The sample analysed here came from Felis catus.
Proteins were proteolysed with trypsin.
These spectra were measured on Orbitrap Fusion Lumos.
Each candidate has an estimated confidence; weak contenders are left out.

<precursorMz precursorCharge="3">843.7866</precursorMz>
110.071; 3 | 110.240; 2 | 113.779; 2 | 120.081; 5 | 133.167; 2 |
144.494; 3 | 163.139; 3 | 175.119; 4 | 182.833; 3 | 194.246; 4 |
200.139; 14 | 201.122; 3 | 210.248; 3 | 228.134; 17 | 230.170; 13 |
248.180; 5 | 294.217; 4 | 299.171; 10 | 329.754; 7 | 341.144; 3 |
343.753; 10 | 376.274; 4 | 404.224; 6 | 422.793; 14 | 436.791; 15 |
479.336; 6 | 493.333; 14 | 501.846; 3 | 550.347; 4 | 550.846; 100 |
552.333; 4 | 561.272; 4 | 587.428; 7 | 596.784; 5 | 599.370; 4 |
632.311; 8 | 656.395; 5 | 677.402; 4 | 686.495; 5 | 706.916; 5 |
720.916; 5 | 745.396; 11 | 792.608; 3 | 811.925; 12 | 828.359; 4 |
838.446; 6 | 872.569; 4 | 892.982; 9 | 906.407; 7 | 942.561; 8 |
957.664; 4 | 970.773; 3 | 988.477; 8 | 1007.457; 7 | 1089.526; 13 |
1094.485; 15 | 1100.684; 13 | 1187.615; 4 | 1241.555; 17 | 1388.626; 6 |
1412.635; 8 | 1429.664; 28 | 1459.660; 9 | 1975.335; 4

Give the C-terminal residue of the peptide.
Arginine, written R.

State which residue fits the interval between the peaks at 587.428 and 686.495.
Spacing 99.067 -> valine (V), residue mass 99.068.

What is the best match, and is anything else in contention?
[TMT6plex]-K[TMT6plex]VWLDPNETNEIANANSR
Probability correct: 99%

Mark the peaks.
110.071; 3 ? | 110.240; 2 ? | 113.779; 2 ? | 120.081; 5 ? | 133.167; 2 ? |
144.494; 3 ? | 163.139; 3 ? | 175.119; 4 y1 | 182.833; 3 ? | 194.246; 4 ? |
200.139; 14 ? | 201.122; 3 ? | 210.248; 3 ? | 228.134; 17 ? | 230.170; 13 whole tag |
248.180; 5 ? | 294.217; 4 b1^2+ | 299.171; 10 internal IAN | 329.754; 7 ? | 341.144; 3 internal PNE |
343.753; 10 b2^2+ | 376.274; 4 ? | 404.224; 6 ? | 422.793; 14 ? | 436.791; 15 b3^2+ |
479.336; 6 ? | 493.333; 14 b4^2+ | 501.846; 3 ? | 550.347; 4 ? | 550.846; 100 b5^2+ |
552.333; 4 ? | 561.272; 4 y5 | 587.428; 7 b1 | 596.784; 5 ? | 599.370; 4 b6^2+ |
632.311; 8 y6 | 656.395; 5 b7^2+ | 677.402; 4 ? | 686.495; 5 b2 | 706.916; 5 ? |
720.916; 5 b8^2+ | 745.396; 11 y7 | 792.608; 3 ? | 811.925; 12 ? | 828.359; 4 ? |
838.446; 6 ? | 872.569; 4 b3 | 892.982; 9 b11^2+ | 906.407; 7 ? | 942.561; 8 ? |
957.664; 4 ? | 970.773; 3 ? | 988.477; 8 y9 | 1007.457; 7 ? | 1089.526; 13 y10 |
1094.485; 15 ? | 1100.684; 13 b5 | 1187.615; 4 ? | 1241.555; 17 ? | 1388.626; 6 ? |
1412.635; 8 y13-NH3 | 1429.664; 28 y13 | 1459.660; 9 ? | 1975.335; 4 ?

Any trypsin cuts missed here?
1, located after K1.

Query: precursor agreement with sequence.
That is an error of -0.4 ppm, since the calculated m/z is 843.7869.